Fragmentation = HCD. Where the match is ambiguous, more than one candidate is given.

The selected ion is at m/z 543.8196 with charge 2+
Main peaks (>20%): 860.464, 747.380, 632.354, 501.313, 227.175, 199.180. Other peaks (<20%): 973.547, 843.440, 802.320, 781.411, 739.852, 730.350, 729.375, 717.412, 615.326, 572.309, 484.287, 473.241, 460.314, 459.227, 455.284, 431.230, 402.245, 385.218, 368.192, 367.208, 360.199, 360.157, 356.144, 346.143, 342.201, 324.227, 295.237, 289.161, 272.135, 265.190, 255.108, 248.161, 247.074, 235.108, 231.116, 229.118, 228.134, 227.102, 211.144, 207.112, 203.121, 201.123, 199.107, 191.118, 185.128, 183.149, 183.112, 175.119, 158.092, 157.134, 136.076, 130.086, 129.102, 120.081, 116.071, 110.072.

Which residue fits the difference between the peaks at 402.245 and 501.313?
The step is 99.068; valine (V) has residue mass 99.068 and matches it.

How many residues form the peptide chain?
9 amino acid residues.

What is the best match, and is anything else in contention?
ILIDMVLNR
Estimated probability: 99%
Other possibilities: none found

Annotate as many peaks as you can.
{"158.092": "y1-NH3", "175.119": "y1", "199.180": "a2", "201.123": "internal ID-CO", "203.121": "internal MV-CO", "227.175": "b2", "228.134": "internal LN", "229.118": "internal ID", "231.116": "internal MV", "247.074": "internal DM", "272.135": "y2-NH3", "289.161": "y2", "342.201": "internal LID", "346.143": "internal DMV", "360.157": "internal IDM", "385.218": "y3-NH3", "402.245": "y3", "455.284": "b4", "459.227": "internal IDMV", "473.241": "internal LIDM", "484.287": "y4-NH3", "501.313": "y4", "615.326": "y5-NH3", "632.354": "y5", "729.375": "y6-H2O", "730.350": "y6-NH3", "747.380": "y6", "843.440": "y7-NH3", "860.464": "y7", "973.547": "y8"}

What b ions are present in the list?
b2 and b4.

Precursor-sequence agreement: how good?
The theoretical value, m/z 543.8206, yields a relative error of -1.9 ppm.

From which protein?
Receptor-type tyrosine-protein phosphatase-like N (PTPRN, Q16849), residues 920 to 928.